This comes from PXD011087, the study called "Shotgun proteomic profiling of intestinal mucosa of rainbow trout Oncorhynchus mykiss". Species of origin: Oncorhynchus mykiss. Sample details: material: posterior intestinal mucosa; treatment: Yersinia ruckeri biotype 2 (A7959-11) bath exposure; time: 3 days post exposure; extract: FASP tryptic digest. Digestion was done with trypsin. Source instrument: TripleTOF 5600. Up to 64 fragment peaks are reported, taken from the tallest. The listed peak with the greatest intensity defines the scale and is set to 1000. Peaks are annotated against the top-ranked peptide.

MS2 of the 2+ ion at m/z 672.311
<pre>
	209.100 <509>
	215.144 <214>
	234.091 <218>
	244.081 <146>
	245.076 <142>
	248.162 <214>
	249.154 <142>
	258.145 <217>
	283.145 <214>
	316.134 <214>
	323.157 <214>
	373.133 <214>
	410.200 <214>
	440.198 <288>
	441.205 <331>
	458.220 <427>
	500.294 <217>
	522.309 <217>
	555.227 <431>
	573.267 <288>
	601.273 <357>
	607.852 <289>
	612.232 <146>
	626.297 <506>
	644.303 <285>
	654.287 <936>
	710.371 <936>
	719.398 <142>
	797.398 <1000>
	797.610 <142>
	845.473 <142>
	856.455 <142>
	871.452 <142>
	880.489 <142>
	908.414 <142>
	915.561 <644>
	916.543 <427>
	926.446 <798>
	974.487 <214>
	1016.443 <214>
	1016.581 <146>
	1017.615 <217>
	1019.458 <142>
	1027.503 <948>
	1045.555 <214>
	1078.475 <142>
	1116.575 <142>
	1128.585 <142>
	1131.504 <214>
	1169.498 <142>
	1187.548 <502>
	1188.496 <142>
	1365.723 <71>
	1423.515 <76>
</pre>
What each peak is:
522.309: y4
710.371: y6
797.398: y7
926.446: y8
1027.503: y9
1187.548: y10
1169.498: b11
908.414: y8-H2O
First choice: GVC(cam)TESGMYALR
ID confidence: confident
Other candidates: nothing close
Matched intensity: 29%
Backbone bonds with an ion: 7 of 11
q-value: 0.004